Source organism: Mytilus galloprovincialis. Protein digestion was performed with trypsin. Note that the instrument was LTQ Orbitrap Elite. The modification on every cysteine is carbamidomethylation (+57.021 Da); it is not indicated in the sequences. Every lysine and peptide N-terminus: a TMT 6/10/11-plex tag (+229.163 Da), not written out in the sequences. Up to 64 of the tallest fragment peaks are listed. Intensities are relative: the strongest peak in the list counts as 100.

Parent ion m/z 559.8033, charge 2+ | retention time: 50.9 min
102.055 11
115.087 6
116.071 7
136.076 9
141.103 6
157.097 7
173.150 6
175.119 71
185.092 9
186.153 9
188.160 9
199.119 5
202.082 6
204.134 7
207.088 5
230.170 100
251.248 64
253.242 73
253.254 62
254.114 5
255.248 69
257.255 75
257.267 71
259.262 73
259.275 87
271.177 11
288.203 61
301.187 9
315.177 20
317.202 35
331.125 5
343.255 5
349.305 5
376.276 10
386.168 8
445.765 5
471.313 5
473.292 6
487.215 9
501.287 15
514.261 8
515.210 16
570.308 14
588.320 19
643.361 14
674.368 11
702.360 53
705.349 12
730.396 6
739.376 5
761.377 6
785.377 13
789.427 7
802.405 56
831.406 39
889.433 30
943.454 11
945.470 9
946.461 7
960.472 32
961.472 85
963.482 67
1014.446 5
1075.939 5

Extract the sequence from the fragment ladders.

Precursor neutral mass is 1117.592 Da (m/z 559.8033, charge state 2+).

Reading from the C-terminal end, the y series starts at water plus a proton (19.018):
y1 175.119: +156.101 = R
y2 288.203: +113.084 = L/I
y 705.349: +417.146 = a gap, left open
y 802.405: +97.056 = P
How far from the last y ion to MH+? 316.19 = S with the terminal +229.16

b series read N-terminus first; origin at a proton (1.007):
b1 317.202: +316.195 = S with the terminal +229.16
b3 501.287: +184.085 = possibly P + S
b4 588.320: +87.033 = S
b5 702.360: +114.040 = N
b6 831.406: +129.046 = E
Final b -> MH+ less water: 269.18 = possibly L/I + R

Between the cleavages of b 501.287 and y 705.349, by the precursor mass: 87.03 = S

Sequence matched: SPSSNELR (theoretical mass 1117.593 Da). The ladders do not distinguish L from I.

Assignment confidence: very high, 99%
Fragment matches: 230.170 cleaved tag, 175.119 y(1), 288.203 y(2), 802.405 y(7), 702.360 b(5), 831.406 b(6), 317.202 b(1), 588.320 b(4), 515.210 int. PSSNE, 501.287 b(3), 570.308 b(4)-18, 785.377 y(7)-17, 705.349 y(6), 674.368 a(5), 102.055 E immonium, 271.177 y(2)-17, 514.261 y(4)-17, 386.168 int. PSSN, 473.292 a(3), 331.125 int. SNE